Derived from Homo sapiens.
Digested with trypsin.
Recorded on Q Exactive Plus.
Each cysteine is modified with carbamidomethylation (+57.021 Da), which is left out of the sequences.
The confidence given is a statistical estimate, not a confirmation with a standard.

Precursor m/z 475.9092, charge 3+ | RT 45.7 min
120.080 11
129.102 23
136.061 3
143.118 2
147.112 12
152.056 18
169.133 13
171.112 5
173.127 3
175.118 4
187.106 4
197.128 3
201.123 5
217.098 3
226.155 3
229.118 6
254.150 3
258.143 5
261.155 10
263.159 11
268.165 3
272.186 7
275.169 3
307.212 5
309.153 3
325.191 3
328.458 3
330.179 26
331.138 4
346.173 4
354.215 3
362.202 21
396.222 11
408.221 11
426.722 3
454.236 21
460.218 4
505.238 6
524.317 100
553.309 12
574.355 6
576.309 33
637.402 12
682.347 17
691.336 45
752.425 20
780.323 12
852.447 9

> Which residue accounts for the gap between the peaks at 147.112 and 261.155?
The spacing comes out at 114.043. That corresponds to asparagine (N), residue mass 114.043.

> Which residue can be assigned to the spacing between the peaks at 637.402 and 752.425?
Gap of 115.023 observed, consistent with residue mass 115.027 for aspartate (D).

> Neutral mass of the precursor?
The calculation (m/z − 1.00728) × 3 returns 1424.706 Da.

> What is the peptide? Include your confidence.
KPVAGALDVS(+79.97)FNK (0.99)

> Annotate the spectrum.
- b6, 524.32
- y6-H3PO4, 691.34
- y5-H3PO4, 576.31
- y1-H2O, 129.10
- b8, 752.43
- internal-PV-CO, 169.13
- y1, 147.11
- b7, 637.40
- internal-PVAGA, 396.22
- imm F, 120.08
- y3, 408.22
- y2, 261.16
- internal-LD, 229.12
- internal-LD-CO, 201.12
- b3-H2O, 307.21
- internal-VA, 171.11
- y6-H3PO4(2+), 346.17
- b6-NH3(2+), 254.15
- internal-PV, 197.13
- b2, 226.16
- internal-PVA, 268.17
- internal-VA-CO, 143.12

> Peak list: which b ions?
b2, b6, b7 and b8.

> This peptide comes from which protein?
COP9 signalosome complex subunit 8 (COPS8, Q99627), residues 166 to 178.